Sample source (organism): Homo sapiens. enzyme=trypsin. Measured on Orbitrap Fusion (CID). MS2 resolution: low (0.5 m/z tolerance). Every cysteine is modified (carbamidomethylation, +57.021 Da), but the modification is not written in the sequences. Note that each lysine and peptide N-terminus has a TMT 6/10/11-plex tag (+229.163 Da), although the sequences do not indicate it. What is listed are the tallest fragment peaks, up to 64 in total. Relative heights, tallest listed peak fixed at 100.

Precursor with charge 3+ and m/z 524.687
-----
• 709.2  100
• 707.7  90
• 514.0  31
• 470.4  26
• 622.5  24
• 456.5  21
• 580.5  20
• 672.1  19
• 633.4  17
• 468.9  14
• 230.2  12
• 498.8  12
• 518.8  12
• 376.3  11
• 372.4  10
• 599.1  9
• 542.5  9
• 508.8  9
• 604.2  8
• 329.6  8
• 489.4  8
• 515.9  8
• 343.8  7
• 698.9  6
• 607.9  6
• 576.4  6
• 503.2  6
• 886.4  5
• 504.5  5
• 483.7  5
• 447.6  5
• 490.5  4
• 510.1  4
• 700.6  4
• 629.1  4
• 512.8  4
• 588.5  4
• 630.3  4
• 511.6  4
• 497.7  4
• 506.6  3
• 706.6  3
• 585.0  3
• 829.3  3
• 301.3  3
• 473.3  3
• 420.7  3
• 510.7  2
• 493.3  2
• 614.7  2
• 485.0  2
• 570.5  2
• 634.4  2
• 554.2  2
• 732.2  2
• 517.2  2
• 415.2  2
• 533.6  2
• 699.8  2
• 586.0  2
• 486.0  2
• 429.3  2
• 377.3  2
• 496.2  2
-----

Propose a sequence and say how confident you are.
VKGPVGSLK, probability 99%

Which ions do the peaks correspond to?
y_1 (376.3), y_2 (489.4), y_3 (576.4), y_4 (633.4), y_8++ (622.5), b_3++ (372.4), b_5++ (470.4), b_6++ (498.8), b_7++ (542.5), b_8++ (599.1), a_1 (301.3), p-H2O+++ (518.8), y_1 isotope (377.3), y_4 isotope (634.4)

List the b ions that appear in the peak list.
b3, b5, b6, b7 and b8.

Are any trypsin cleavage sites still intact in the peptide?
Missed cleavage count: 1; located after K2.

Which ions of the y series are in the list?
y1, y2, y3, y4 and y8.

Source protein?
Ubiquitin carboxyl-terminal hydrolase 47 (USP47, Q96K76), residues 859 to 867.